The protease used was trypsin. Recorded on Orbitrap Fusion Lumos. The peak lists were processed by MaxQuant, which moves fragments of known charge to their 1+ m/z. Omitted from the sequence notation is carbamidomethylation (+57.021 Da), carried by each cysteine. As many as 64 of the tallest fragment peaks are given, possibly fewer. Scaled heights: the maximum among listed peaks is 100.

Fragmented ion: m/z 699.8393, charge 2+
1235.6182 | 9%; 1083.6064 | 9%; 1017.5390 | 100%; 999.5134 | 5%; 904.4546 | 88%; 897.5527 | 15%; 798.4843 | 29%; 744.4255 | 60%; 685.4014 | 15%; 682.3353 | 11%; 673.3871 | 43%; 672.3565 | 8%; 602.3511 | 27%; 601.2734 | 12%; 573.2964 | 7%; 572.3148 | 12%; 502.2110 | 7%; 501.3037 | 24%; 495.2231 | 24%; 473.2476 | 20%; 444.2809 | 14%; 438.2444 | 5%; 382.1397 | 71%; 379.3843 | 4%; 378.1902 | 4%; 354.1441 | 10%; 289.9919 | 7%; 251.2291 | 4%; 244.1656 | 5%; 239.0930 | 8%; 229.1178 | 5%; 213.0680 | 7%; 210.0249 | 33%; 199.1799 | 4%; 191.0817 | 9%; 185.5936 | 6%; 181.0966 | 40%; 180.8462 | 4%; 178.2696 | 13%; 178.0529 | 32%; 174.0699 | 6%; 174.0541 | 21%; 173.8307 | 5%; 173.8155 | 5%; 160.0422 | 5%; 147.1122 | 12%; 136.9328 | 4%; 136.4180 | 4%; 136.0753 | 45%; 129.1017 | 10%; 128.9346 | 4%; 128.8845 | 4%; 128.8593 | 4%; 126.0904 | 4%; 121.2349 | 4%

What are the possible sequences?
{"YW[+31.9898]LCAATGPSIK": 0.90}

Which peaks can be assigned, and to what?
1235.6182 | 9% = y11; 1083.6064 | 9% = n/a; 1017.5390 | 100% = y10; 999.5134 | 5% = n/a; 904.4546 | 88% = y9; 897.5527 | 15% = n/a; 798.4843 | 29% = n/a; 744.4255 | 60% = y8; 685.4014 | 15% = n/a; 682.3353 | 11% = n/a; 673.3871 | 43% = y7; 672.3565 | 8% = n/a; 602.3511 | 27% = y6; 601.2734 | 12% = n/a; 573.2964 | 7% = n/a; 572.3148 | 12% = n/a; 502.2110 | 7% = n/a; 501.3037 | 24% = y5; 495.2231 | 24% = b3; 473.2476 | 20% = n/a; 444.2809 | 14% = y4; 438.2444 | 5% = n/a; 382.1397 | 71% = b2; 379.3843 | 4% = n/a; 378.1902 | 4% = n/a; 354.1441 | 10% = a2; 289.9919 | 7% = n/a; 251.2291 | 4% = n/a; 244.1656 | 5% = n/a; 239.0930 | 8% = n/a; 229.1178 | 5% = n/a; 213.0680 | 7% = n/a; 210.0249 | 33% = n/a; 199.1799 | 4% = n/a; 191.0817 | 9% = n/a; 185.5936 | 6% = n/a; 181.0966 | 40% = n/a; 180.8462 | 4% = n/a; 178.2696 | 13% = n/a; 178.0529 | 32% = n/a; 174.0699 | 6% = n/a; 174.0541 | 21% = n/a; 173.8307 | 5% = n/a; 173.8155 | 5% = n/a; 160.0422 | 5% = n/a; 147.1122 | 12% = y1; 136.9328 | 4% = n/a; 136.4180 | 4% = n/a; 136.0753 | 45% = immonium Y; 129.1017 | 10% = y1-H2O; 128.9346 | 4% = n/a; 128.8845 | 4% = n/a; 128.8593 | 4% = n/a; 126.0904 | 4% = n/a; 121.2349 | 4% = n/a

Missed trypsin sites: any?
No.

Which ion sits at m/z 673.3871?
m/z 673.3871 represents y7, namely the last 7 residues (ATGPSIK), charge 1+.

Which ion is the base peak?
The identity of the m/z 1017.5390 peak is y10: the last 10 residues (LCAATGPSIK), charge 1+.

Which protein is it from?
Small ribosomal subunit protein RACK1 (Rack1, P68040), residues 246 to 257.